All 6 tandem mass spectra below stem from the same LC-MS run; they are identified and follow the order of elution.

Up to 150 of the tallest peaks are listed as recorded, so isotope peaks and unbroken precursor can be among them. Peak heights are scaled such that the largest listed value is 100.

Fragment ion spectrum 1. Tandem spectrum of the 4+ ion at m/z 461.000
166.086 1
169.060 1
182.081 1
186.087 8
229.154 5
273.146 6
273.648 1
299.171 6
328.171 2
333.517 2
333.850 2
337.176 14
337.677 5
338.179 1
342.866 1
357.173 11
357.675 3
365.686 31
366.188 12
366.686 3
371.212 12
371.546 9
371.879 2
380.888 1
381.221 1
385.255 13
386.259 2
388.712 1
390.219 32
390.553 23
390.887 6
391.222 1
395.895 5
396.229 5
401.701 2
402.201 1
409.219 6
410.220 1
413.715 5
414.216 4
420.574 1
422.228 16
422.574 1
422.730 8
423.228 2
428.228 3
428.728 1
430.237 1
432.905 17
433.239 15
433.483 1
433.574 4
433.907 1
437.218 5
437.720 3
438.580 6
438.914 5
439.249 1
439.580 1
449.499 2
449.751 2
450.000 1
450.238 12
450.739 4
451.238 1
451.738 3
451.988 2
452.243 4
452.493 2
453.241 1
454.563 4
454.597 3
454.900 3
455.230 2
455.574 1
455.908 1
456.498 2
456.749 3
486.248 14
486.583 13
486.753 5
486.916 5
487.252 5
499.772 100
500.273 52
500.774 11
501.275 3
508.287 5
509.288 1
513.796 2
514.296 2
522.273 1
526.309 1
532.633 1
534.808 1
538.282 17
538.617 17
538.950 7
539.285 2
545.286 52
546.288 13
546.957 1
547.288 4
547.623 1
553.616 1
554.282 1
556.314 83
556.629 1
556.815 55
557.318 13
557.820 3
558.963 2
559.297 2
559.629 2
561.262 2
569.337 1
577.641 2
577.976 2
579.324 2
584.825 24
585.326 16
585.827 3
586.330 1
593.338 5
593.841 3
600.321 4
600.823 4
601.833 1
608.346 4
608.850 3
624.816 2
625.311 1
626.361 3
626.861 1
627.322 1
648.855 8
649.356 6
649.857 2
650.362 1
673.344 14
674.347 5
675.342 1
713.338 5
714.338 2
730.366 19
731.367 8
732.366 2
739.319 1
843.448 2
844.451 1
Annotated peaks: y2 +PL 229.154 | y3 +R 385.255 | y4 +C(cam) 545.286 | y4++ 273.146 | y5 +Q 673.344 | y5++ 337.176 | y6 +G 730.366 | y6++ 365.686 | y7 +I 843.448 | y7++ 422.228 | b8++ 450.238 | b9++ +V 499.772 | b9+++ 333.517 | b10++ +I 556.314 | b10+++ 371.212 | b11++ +G 584.825 | b11+++ 390.219 | b12++ +Q 648.855 | b12+++ 432.905 | b13+++ +C(cam) 486.248 | b14+++ +R 538.282 | y6-NH3 713.338 | y6-NH3++ 357.173 | y7-NH3++ 413.715 | parent-H2O++++ 456.498 | int(GQ) 186.087 | int(IGQ) 299.171 | y4++ isotope 273.648 | b9+++ isotope 333.850 | y5++ isotope 337.677 | y5++ 2nd isotope 338.179 | y6-NH3++ isotope 357.675 | y6++ isotope 366.188 | y6++ 2nd isotope 366.686 | b10+++ isotope 371.546 | b10+++ 2nd isotope 371.879 | y3 isotope 386.259 | b11+++ isotope 390.553 | b11+++ 2nd isotope 390.887 | b11+++ 3rd isotope 391.222 | y7-NH3++ isotope 414.216 | y7++ isotope 422.730 | y7++ 2nd isotope 423.228 | b12+++ isotope 433.239 | b12+++ 2nd isotope 433.574 | b12+++ 3rd isotope 433.907 | b8++ isotope 450.739 | b8++ 2nd isotope 451.238 | parent-H2O++++ isotope 456.749 | b13+++ isotope 486.583 | b13+++ 2nd isotope 486.916 | b13+++ 3rd isotope 487.252 | b9++ isotope 500.273 | b9++ 2nd isotope 500.774 | b9++ 3rd isotope 501.275 | b14+++ isotope 538.617 | b14+++ 2nd isotope 538.950 | b14+++ 3rd isotope 539.285 | y4 isotope 546.288 | y4 2nd isotope 547.288 | b10++ isotope 556.815 | b10++ 2nd isotope 557.318 | b10++ 3rd isotope 557.820 | b11++ isotope 585.326 | b11++ 2nd isotope 585.827 | b11++ 3rd isotope 586.330 | b12++ isotope 649.356 | b12++ 2nd isotope 649.857 | b12++ 3rd isotope 650.362 | y5 isotope 674.347 | y6-NH3 isotope 714.338 | y6 isotope 731.367 | y6 2nd isotope 732.366 | y7 isotope 844.451
Possible peptides:
1. RVREGDSVVIGQC(cam)RPL (prob. 90%)
Explained intensity: 85%
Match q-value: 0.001
Source protein: Small ribosomal subunit protein uS17 N-terminal domain-containing protein (CHLRE_12g514500v5, A8JHC3)

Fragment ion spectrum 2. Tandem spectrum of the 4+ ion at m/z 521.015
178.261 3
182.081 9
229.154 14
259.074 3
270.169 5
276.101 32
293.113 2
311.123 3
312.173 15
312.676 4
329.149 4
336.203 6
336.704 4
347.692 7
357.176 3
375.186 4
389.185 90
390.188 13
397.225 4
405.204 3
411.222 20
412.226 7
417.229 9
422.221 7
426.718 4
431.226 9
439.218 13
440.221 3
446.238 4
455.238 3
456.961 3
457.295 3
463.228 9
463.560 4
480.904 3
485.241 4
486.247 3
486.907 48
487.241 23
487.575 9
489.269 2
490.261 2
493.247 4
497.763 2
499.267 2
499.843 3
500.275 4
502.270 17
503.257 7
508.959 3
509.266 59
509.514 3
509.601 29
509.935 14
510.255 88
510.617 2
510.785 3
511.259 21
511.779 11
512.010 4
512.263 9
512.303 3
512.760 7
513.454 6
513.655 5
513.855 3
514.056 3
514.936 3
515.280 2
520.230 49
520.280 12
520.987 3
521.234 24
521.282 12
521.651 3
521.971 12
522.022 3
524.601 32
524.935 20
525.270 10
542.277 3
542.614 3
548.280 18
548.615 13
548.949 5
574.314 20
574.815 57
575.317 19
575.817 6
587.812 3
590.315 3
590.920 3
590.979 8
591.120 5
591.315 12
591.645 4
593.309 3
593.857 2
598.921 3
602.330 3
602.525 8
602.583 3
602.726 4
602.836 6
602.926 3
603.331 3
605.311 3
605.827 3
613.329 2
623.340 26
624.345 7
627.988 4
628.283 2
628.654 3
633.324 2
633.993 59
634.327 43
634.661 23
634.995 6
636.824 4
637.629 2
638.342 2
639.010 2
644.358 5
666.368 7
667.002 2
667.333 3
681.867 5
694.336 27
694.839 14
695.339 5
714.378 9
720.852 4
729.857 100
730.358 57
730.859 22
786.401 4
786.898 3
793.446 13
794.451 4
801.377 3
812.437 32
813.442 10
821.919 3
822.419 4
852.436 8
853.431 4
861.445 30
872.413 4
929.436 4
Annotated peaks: y1 +Y 182.081 | y2 +E 311.123 | y3 +K 439.218 | y4 +A 510.255 | y5 +L 623.340 | y5++ 312.173 | y6++ +A 347.692 | y7++ +D 405.204 | b12++ 593.309 | b13++ +S 636.824 | b14++ +D 694.336 | b14+++ 463.228 | b15++ +A 729.857 | b15+++ 486.907 | b16++ +L 786.401 | b16+++ 524.601 | b17++ +A 821.919 | b17+++ 548.280 | b18+++ +K 590.979 | b19+++ +E 633.993 | y2-H2O 293.113 | b15-H2O++ 720.852 | y5++ isotope 312.676 | y3 isotope 440.221 | b14+++ isotope 463.560 | b15+++ isotope 487.241 | b15+++ 2nd isotope 487.575 | y4 isotope 511.259 | y4 2nd isotope 512.263 | b16+++ isotope 524.935 | b16+++ 2nd isotope 525.270 | b17+++ isotope 548.615 | b17+++ 2nd isotope 548.949 | b18+++ isotope 591.315 | b18+++ 2nd isotope 591.645 | y5 isotope 624.345 | b19+++ isotope 634.327 | b19+++ 2nd isotope 634.661 | b19+++ 3rd isotope 634.995 | b14++ isotope 694.839 | b14++ 2nd isotope 695.339 | b15++ isotope 730.358 | b15++ 2nd isotope 730.859 | b16++ isotope 786.898 | b17++ isotope 822.419
Possible peptides:
1. VDVKKGAADEATSDALAKEY (prob. 90%)
Explained intensity: 47%
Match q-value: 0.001
Source protein: Uncharacterized protein (CHLRE_13g581600v5, A8HTX7)

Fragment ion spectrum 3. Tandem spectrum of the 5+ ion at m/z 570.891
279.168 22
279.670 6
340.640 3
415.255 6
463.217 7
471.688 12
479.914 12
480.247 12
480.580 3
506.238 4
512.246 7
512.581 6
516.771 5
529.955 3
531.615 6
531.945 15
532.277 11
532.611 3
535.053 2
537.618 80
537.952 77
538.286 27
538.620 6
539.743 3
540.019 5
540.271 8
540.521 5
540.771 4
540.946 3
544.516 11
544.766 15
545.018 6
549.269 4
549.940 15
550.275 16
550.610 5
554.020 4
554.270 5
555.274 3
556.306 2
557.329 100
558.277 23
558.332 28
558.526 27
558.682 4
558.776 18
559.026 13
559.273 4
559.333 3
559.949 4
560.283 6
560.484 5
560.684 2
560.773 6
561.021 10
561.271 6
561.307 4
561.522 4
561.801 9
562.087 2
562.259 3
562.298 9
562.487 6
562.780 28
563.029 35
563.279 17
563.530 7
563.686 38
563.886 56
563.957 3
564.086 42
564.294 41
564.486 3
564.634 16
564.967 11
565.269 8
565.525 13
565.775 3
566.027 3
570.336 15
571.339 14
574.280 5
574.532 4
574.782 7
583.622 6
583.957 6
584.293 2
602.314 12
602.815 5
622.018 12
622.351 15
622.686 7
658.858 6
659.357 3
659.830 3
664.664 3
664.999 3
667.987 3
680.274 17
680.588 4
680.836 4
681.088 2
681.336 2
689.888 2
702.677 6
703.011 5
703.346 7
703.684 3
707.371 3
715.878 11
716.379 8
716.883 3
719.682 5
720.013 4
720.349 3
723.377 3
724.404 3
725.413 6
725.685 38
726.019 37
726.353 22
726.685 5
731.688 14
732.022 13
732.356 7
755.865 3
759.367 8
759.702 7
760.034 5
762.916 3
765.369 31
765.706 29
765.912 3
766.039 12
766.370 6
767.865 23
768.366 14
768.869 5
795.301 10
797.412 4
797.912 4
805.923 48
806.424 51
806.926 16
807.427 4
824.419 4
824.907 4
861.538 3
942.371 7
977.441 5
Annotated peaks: y5 557.329 | y5++ 279.168 | y11++ 602.314 | y12++ +L 658.858 | y13++ +E 723.377 | b12++ 659.830 | b13++ +S 703.346 | b14++ +E 767.865 | b14+++ 512.246 | b15+++ +L 549.940 | b16+++ +T 583.622 | b18+++ +DK 664.664 | b19+++ +N 702.677 | b20+++ +S 731.688 | b21+++ +T 765.369 | y5++ isotope 279.670 | b14+++ isotope 512.581 | b15+++ isotope 550.275 | b15+++ 2nd isotope 550.610 | y5 isotope 558.332 | b16+++ isotope 583.957 | b16+++ 2nd isotope 584.293 | y11++ isotope 602.815 | y12++ isotope 659.357 | b18+++ isotope 664.999 | b19+++ isotope 703.011 | b20+++ isotope 732.022 | b20+++ 2nd isotope 732.356 | b21+++ isotope 765.706 | b21+++ 2nd isotope 766.039 | b21+++ 3rd isotope 766.370 | b14++ isotope 768.366 | b14++ 2nd isotope 768.869
Possible peptides:
1. TPGTRNRSVSDFSELTDKNSTPEKAL (prob. 90%)
Explained intensity: 25%
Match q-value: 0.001
Source protein: Large ribosomal subunit protein uL2c (rpl2, Q8HTL2)

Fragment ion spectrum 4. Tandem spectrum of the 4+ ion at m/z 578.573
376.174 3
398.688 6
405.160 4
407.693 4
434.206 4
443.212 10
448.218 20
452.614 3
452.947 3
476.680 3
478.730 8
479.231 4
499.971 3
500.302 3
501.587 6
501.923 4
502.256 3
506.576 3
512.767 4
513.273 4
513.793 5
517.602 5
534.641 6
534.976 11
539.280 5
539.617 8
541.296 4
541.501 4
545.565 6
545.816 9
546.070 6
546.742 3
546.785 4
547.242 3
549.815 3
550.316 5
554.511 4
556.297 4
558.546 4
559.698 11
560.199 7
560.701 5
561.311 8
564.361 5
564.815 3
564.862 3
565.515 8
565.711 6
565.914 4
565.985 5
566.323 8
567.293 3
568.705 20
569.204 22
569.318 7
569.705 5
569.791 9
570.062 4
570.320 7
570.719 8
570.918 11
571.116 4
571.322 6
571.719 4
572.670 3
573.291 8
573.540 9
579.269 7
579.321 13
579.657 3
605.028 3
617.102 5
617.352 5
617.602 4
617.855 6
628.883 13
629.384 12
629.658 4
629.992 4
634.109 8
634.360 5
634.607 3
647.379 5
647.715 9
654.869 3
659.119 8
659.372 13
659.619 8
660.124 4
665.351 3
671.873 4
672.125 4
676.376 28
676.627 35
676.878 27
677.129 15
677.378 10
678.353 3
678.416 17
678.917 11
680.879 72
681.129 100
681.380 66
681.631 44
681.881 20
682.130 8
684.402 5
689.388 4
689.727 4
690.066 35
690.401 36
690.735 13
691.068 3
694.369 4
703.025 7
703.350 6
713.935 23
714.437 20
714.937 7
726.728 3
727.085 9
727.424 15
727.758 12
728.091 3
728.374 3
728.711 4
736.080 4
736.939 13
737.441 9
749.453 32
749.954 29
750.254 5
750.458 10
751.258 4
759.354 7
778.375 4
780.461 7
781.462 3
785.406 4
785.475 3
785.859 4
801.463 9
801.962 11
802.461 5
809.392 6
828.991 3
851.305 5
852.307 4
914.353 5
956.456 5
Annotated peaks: y11++ 564.361 | y12++ +E 628.883 | y13++ +V 678.416 | y13+++ 452.614 | y14++ +A 713.935 | y15++ +A 749.453 | y15+++ 499.971 | y19+++ 647.379 | y20+++ +Q 690.066 | y21++++ +Q 549.815 | b7++ 407.693 | b8++ +A 443.212 | b9 +A 956.456 | b9++ 478.730 | b20+++ 694.369 | b7-H2O++ 398.688 | b8-H2O++ 434.206 | y13+++ isotope 452.947 | b9++ isotope 479.231 | y15+++ isotope 500.302 | y11++ isotope 564.862 | y12++ isotope 629.384 | y19+++ isotope 647.715 | y13++ isotope 678.917 | y20+++ isotope 690.401 | y20+++ 2nd isotope 690.735 | y20+++ 3rd isotope 691.068 | y14++ isotope 714.437 | y14++ 2nd isotope 714.937 | y15++ isotope 749.954 | y15++ 2nd isotope 750.458
Possible peptides:
1. DQQQRSAAAVEEGLKAAKAKVL (prob. 90%)
Explained intensity: 24%
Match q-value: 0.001
Source protein: Uncharacterized protein (CHLRE_02g086850v5, A0A2K3E0W6)

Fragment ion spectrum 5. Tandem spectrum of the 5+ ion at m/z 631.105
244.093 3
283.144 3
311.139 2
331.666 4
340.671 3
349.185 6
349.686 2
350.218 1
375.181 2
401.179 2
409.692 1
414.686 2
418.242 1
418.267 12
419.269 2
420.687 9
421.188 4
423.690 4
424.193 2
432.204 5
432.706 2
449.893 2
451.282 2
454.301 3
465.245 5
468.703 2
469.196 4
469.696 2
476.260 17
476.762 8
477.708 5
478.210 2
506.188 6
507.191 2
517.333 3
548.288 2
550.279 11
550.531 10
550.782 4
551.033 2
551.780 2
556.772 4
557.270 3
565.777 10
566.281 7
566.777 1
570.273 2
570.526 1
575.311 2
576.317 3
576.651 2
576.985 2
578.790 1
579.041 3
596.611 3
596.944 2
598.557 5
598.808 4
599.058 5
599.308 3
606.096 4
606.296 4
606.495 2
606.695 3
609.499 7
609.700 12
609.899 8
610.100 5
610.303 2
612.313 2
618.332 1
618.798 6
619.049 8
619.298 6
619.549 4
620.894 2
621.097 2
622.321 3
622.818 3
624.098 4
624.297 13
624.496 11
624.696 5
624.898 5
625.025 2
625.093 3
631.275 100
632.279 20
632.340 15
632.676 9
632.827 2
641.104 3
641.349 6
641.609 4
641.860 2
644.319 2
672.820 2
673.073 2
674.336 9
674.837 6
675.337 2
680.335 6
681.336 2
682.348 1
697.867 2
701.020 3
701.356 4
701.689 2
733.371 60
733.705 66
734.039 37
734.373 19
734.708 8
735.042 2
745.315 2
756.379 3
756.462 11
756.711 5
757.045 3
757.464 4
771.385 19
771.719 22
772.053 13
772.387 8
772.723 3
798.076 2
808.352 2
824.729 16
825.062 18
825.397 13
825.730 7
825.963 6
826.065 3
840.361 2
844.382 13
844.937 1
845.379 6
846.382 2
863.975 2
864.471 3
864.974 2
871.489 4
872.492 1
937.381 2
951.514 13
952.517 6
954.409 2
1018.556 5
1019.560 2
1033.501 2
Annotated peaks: y7++ 418.242 | y12++ 674.336 | y12+++ 449.893 | y17+++ 644.319 | y19+++ +GL 701.020 | y20+++ +P 733.371 | y21+++ +N 771.385 | y22+++ +C(cam) 824.729 | b3 +HIV 350.218 | b4 +D 465.245 | b6 +TN 680.335 | b6++ 340.671 | b7 +C(cam) 840.361 | b7++ 420.687 | b8 +N 954.409 | b8++ 477.708 | b5-H2O 548.288 | b6-H2O++ 331.666 | b8-NH3 937.381 | b8-H2O++ 468.703 | b8-NH3++ 469.196 | b7++ isotope 421.188 | b8-NH3++ isotope 469.696 | b8++ isotope 478.210 | y12++ isotope 674.837 | y12++ 2nd isotope 675.337 | b6 isotope 681.336 | y19+++ isotope 701.356 | y19+++ 2nd isotope 701.689 | y20+++ isotope 733.705 | y20+++ 2nd isotope 734.039 | y20+++ 3rd isotope 734.373 | y21+++ isotope 771.719 | y21+++ 2nd isotope 772.053 | y21+++ 3rd isotope 772.387 | y22+++ isotope 825.062 | y22+++ 2nd isotope 825.397 | y22+++ 3rd isotope 825.730
Possible peptides:
1. HIVDTNC(cam)NPGLADHFIPANDDARNSIKF (prob. 90%)
Explained intensity: 39%
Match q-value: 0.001

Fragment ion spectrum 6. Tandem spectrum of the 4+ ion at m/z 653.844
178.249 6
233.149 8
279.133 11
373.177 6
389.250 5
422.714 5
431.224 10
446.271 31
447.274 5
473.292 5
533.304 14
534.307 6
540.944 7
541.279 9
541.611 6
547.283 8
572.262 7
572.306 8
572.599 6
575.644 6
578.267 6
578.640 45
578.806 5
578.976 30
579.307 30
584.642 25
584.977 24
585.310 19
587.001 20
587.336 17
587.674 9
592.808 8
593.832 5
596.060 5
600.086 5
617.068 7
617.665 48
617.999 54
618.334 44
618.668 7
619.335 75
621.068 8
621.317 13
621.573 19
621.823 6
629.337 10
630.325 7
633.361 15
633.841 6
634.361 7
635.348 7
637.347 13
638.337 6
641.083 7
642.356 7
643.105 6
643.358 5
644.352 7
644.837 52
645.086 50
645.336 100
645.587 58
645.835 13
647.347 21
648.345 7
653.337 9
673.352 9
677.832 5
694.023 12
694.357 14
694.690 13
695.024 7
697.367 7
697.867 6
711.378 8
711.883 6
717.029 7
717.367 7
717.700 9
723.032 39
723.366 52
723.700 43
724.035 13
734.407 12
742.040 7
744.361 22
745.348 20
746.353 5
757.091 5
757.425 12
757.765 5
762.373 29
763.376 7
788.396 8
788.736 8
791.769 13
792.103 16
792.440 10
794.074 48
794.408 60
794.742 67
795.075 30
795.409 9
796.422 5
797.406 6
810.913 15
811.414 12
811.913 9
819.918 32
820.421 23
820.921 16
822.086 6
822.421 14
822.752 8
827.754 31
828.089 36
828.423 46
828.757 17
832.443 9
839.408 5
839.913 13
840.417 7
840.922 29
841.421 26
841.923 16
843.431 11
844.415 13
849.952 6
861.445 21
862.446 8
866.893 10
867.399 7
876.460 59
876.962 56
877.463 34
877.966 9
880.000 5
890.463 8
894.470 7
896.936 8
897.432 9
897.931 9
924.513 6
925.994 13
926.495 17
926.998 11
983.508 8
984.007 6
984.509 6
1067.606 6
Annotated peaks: y2 +TL 233.149 | y3 +R 389.250 | y4 +G 446.271 | y5 +S 533.304 | y6 +N 647.347 | y7 +D 762.373 | y8 +V 861.445 | y8++ 431.224 | b12++ 697.367 | b15++ +SGT 819.918 | b16++ +I 876.460 | b16+++ 584.642 | b17++ +V 925.994 | b17+++ 617.665 | b18++ +D 983.508 | b19+++ +N 694.023 | b20+++ +S 723.032 | b21+++ +G 742.040 | b22+++ +R 794.074 | b23+++ +T 827.754 | y6-H2O 629.337 | y6-NH3 630.325 | y7-H2O 744.361 | y7-NH3 745.348 | y7-NH3++ 373.177 | y8-H2O 843.431 | y8-NH3 844.415 | y8-NH3++ 422.714 | b15-H2O++ 810.913 | y4 isotope 447.274 | y5 isotope 534.307 | b16+++ isotope 584.977 | b16+++ 2nd isotope 585.310 | b17+++ isotope 617.999 | b17+++ 2nd isotope 618.334 | b17+++ 3rd isotope 618.668 | y6 isotope 648.345 | b19+++ isotope 694.357 | b19+++ 2nd isotope 694.690 | b19+++ 3rd isotope 695.024 | b12++ isotope 697.867 | b20+++ isotope 723.366 | b20+++ 2nd isotope 723.700 | b20+++ 3rd isotope 724.035 | y7-NH3 isotope 746.353 | y7 isotope 763.376 | b22+++ isotope 794.408 | b22+++ 2nd isotope 794.742 | b22+++ 3rd isotope 795.075 | b15-H2O++ isotope 811.414 | b15-H2O++ 2nd isotope 811.913 | b15++ isotope 820.421 | b15++ 2nd isotope 820.921 | b23+++ isotope 828.089 | b23+++ 2nd isotope 828.423 | b23+++ 3rd isotope 828.757 | y8 isotope 862.446 | b16++ isotope 876.962 | b16++ 2nd isotope 877.463 | b16++ 3rd isotope 877.966 | b17++ isotope 926.495 | b17++ 2nd isotope 926.998 | b18++ isotope 984.007 | b18++ 2nd isotope 984.509
Possible peptides:
1. FSDKGM(ox)RLPVFVSGTIVDNSGRTL (prob. 99%)
Explained intensity: 55%
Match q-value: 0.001
Source protein: methionine synthase (CHLRE_06g250902v5, A0A2K3DLZ7)

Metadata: Material from Chlamydomonas reinhardtii was analysed. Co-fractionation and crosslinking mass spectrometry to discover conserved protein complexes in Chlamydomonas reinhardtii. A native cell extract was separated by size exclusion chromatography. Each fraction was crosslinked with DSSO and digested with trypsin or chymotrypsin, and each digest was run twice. Sample details: run type: fraction series; strain: UTEX 90; material: whole-cell native extract; treatment: DSSO crosslinking (0.5 mM, 1 hour); extract: size exclusion chromatography fraction of native extract; fraction: SEC fraction 6. Digestion was done with chymotrypsin. The fragmentation method was CID, and the measurements were made on Orbitrap Fusion Lumos.